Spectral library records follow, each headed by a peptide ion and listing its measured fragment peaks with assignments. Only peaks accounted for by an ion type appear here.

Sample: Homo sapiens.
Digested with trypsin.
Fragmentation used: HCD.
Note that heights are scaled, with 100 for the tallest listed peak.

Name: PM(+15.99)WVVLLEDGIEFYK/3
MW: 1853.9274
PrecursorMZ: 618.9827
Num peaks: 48
120.081 5 F immonium
129.102 10 y1-H2O
130.086 10 y1-NH3
136.076 9 Y immonium
143.118 8 internal-GI-CO
147.113 18 y1
171.113 6 internal-GI
181.097 4 b2-CH4SO
199.180 12 internal-LL-CO
215.139 13 internal-LE-CO
227.175 6 internal-LL
243.133 18 internal-LE
245.096 41 b2
249.123 4 internal-EF-CO
277.118 6 internal-EF
292.165 5 y2-H2O
300.155 7 internal-GIE
302.096 4 internal-EDG
310.176 36 y2
358.159 7 internal-LED
367.176 4 b3-CH4SO
385.222 3 internal-WVV
403.180 5 a3
415.182 14 internal-LEDG
431.174 58 b3
433.187 6 internal-M(+15.99)WV
457.244 41 y3
466.246 6 b4-CH4SO
502.247 24 a4
530.243 93 b4
565.316 11 b5-CH4SO
568.275 15 y4-H2O
586.286 44 y4
601.316 17 a5
629.311 100 b5
678.396 14 b6-CH4SO
699.370 11 y5
714.399 18 a6
742.394 84 b6
756.392 54 y6
853.410 3 y7-H2O
854.392 3 y7-NH3
855.487 8 b7
871.417 68 y7
982.451 23 y8-H2O
1000.461 58 y8
1113.546 18 y9
1226.628 4 y10
Est. probability: 99%

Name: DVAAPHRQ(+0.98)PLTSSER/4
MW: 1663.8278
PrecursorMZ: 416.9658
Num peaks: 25
187.108 100 a2
187.144 3 internal-LT-CO
189.087 5 internal-TS
215.103 11 b2
215.139 3 internal-LT
235.118 3 internal-PH
304.158 3 y2
391.190 13 y3
395.209 3 y7++
404.541 10 y10+++
436.893 79 y11+++
460.572 3 y12+++
478.224 31 y4
484.251 7 y13+++
520.263 8 internal-PHRQ(+0.98)
537.780 13 y9++
579.273 47 y5
597.301 6 y10-H2O++
606.310 42 y10++
617.312 2 internal-PHRQ(+0.98)P
645.829 8 y11-H2O++
654.836 77 y11++
690.356 7 y12++
692.350 5 y6
789.406 11 y7
Est. probability: 99%